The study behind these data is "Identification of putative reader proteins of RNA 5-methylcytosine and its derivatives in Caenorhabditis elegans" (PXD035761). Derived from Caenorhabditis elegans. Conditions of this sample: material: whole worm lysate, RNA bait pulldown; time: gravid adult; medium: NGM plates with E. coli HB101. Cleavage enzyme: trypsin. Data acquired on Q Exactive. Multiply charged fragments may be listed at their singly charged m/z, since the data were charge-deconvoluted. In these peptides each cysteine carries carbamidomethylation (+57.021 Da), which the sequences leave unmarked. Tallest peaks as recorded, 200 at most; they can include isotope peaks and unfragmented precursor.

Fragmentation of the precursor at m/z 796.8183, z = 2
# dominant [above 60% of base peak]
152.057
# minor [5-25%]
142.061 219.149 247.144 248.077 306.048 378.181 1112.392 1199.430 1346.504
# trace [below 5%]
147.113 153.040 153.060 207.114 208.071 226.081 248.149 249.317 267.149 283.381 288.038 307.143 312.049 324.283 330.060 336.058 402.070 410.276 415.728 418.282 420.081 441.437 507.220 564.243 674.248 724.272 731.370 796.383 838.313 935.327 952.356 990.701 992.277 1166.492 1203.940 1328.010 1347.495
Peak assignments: 147.113 y1; 219.149 a2; 247.144 b2; 248.149 b2 M+1; 307.143 y2; 378.181 y3; 507.220 y4; 564.243 y5; 724.272 y6; 838.313 y7; 935.327 y8-NH3; 952.356 y8; 1112.392 y9; 1199.430 y10; 1346.504 y11
Proposed sequence: VFFSCNNCGEACK
Probability: 0.99
PTMs: only the fixed ones
Calculated mass: 1591.6218 Da
Organism: Caenorhabditis elegans